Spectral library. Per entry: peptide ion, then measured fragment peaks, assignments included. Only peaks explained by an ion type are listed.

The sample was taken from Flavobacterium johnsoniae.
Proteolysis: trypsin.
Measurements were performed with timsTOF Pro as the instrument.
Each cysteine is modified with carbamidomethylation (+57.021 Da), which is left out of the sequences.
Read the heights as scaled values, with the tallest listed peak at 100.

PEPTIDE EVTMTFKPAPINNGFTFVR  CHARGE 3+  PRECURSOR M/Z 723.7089
312.156/10 b3-H2O
421.248/9 y3
461.210/6 b4
477.743/6 y8++
522.308/8 y4
544.245/13 b5-H2O
669.376/13 y5
717.716/10 precursor-H2O+++
726.395/29 y6
840.439/17 y7
937.460/6 y8-NH3
954.484/28 y8
971.009/5 y17++
987.512/19 b9-H2O
1067.571/7 y9
1164.612/27 y10
1332.713/30 y12
1590.854/14 y14-NH3
1607.864/17 y14
1691.897/12 y15-NH3
1708.907/32 y15
1839.955/36 y16
1877.963/6 b17-H2O
1922.975/19 y17-H2O
1941.010/100 y17
Estimated probability: 0.99

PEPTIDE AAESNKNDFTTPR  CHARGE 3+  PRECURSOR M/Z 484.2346
272.174/28 y2
373.215/22 y3
444.219/16 internal-SNKN
474.269/100 y4
581.780/28 y10-NH3++
601.295/9 b6
621.335/46 y5
654.816/16 y11++
736.362/33 y6
813.331/11 b8-NH3
830.370/14 b8
850.400/28 y7
978.507/9 y8
1179.580/92 y10
1290.612/76 y11-H2O
1379.663/37 y12
Estimated probability: 0.99

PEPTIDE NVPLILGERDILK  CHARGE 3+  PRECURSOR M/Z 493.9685
324.228/2 internal-PLI
422.932/3 y11+++
644.412/5 y5
830.469/20 y7
943.558/16 y8
1039.630/3 y9-NH3
1056.639/27 y9
1169.732/23 y10
1266.784/100 y11
Estimated probability: 0.99

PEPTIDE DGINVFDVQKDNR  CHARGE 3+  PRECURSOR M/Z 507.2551
289.161/24 y2
380.205/14 y6++
383.158/6 b4-NH3
404.189/12 y3
511.259/44 y8++
532.284/33 y4
552.272/6 y9-NH3++
560.786/19 y9++
609.300/32 y10-NH3++
660.345/37 y5
759.410/19 y6
874.448/68 y7
1021.504/32 y8
1234.614/100 y10
Estimated probability: 0.99